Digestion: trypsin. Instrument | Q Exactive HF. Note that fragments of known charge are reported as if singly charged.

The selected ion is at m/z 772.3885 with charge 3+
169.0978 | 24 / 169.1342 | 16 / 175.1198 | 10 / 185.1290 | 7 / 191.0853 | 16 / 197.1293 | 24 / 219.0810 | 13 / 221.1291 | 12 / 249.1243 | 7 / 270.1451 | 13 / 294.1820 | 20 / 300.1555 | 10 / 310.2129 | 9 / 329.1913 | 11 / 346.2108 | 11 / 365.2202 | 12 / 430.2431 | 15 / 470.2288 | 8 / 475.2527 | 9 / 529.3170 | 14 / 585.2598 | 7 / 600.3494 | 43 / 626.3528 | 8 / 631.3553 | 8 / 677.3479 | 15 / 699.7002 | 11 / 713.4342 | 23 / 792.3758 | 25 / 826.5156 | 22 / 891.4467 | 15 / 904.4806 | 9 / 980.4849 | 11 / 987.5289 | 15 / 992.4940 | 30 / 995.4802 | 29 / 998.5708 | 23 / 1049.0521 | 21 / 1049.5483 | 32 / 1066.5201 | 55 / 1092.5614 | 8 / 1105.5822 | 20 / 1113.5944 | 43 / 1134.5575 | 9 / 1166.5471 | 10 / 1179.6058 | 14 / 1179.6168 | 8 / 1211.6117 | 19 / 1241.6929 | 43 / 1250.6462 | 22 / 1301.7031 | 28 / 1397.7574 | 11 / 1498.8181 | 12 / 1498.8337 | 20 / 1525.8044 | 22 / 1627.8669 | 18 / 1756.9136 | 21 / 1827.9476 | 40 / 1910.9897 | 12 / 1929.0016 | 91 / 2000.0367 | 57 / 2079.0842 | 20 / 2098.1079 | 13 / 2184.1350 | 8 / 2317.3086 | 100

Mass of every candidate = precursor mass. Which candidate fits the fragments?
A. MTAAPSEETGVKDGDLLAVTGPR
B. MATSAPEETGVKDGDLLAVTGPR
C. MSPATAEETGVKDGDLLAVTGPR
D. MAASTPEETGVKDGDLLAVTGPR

MSPATAEETGVKDGDLLAVTGPR, labeled C. Ion types: b and y; matched: 16 for A, 16 for B, 20 for C and 16 for D.

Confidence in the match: very strong
Identified fragments:
| m/z | ion |
|---|---|
| 169.0978 | int. PA |
| 175.1198 | y1+ |
| 185.1290 | int. LA |
| 191.0853 | a2+ |
| 219.0810 | b2+ |
| 270.1451 | int. PAT |
| 329.1913 | y3+ |
| 430.2431 | y4+ |
| 470.2288 | int. PATAE |
| 529.3170 | y5+ |
| 600.3494 | y6+ |
| 699.7002 | y21+++ |
| 713.4342 | y7+ |
| 826.5156 | y8+ |
| 998.5708 | y10+ |
| 1049.0521 | y21++ |
| 1049.5483 | y21++ M+1 |
| 1092.5614 | y22++ |
| 1113.5944 | y11+ |
| 1241.6929 | y12+ |
| 1498.8181 | y15+ |
| 1627.8669 | y16+ |
| 1756.9136 | y17+ |
| 1827.9476 | y18+ |
| 1910.9897 | y19-H2O+ |
| 1929.0016 | y19+ |
| 2000.0367 | y20+ |
| 2079.0842 | y21-H2O+ |
| 2184.1350 | y22+ |